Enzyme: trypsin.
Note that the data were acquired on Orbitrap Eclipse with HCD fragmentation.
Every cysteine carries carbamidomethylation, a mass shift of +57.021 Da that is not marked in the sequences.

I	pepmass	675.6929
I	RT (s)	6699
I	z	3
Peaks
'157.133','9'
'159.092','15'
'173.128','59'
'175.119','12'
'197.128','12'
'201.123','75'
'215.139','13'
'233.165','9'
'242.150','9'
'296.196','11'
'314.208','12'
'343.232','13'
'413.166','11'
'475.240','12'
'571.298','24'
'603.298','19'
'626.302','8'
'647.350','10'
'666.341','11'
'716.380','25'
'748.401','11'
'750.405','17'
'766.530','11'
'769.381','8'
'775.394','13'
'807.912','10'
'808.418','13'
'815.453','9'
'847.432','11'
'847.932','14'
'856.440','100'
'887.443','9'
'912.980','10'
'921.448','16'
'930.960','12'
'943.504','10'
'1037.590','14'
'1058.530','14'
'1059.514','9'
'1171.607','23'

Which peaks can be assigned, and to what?
175.119 [y1 +R] | 475.240 [y3 +WN] | 603.298 [y4 +Q] | 716.380 [y5 +L] | 815.453 [y6 +V] | 943.504 [y7 +Q] | 1058.530 [y8 +D] | 1171.607 [y9 +L] | 750.405 [y12++ +AEK] | 807.912 [y13++ +D] | 856.440 [y14++ +P] | 571.298 [y14+++] | 912.980 [y15++ +L] | 201.123 [b2 +SL] | 314.208 [b3 +L] | 847.432 [y14-H2O++] | 847.932 [y14-NH3++] | 296.196 [b3-H2O] | 173.128 [a2] | 242.150 [internal LQ] | 413.166 [internal PDAE] | 159.092 [immonium W] | 808.418 [y13++ isotope]

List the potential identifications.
{"SLLPDAEKLDQVLQWNR": 0.99}